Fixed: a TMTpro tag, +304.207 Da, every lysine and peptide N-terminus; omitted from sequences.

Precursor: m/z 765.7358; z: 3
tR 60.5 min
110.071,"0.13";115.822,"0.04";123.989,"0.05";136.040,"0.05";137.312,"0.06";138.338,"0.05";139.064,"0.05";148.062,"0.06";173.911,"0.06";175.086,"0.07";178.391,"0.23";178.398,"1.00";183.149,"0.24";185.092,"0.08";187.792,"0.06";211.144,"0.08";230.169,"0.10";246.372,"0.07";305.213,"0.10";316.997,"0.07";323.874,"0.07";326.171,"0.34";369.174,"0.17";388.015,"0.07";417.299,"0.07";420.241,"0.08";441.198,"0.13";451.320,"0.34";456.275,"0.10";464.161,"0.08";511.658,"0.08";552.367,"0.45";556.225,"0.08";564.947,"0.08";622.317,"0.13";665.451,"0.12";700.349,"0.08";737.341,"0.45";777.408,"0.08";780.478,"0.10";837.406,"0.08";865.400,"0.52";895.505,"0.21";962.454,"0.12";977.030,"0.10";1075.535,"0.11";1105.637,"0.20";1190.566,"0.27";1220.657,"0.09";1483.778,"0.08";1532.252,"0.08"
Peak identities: 451.320 (y1 +K), 552.367 (y2 +T), 665.451 (y3 +L), 780.478 (y4 +D), 895.505 (y5 +D), 1105.637 (y7 +PL), 1220.657 (y8 +D), 420.241 (b1 +D), 622.317 (b2 +W[+15.9949]), 737.341 (b3 +D), 865.400 (b4 +Q), 962.454 (b5 +P), 1075.535 (b6 +I), 1190.566 (b7 +D), 837.406 (a4), 183.149 (internal-PI-28), 211.144 (internal-PI), 326.171 (internal-PID), 441.198 (internal-DPLD), 305.213 (intact tag)
Suggested sequence: DW[+15.9949]DQPIDPLDDLTK (confidence 0.90)
Chemical formula: C90[13C]14H161N19[15N]4O34
Calculated monoisotopic mass: 2294.1927 Da
Error: -3.1 ppm
Intensity explained: 55%
Bonds covered: 12 of 13
From protein: Damage response protein 1 (DAP1, Q12091)
Residues: 108-121
Taxon: Saccharomyces cerevisiae
Residues whose order the peaks leave open: P8-L9

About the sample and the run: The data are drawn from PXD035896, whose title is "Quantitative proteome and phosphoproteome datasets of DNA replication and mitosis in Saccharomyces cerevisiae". The specimen is from Saccharomyces cerevisiae. Peptides were produced with trypsin as the protease. How were the ions fragmented? By HCD.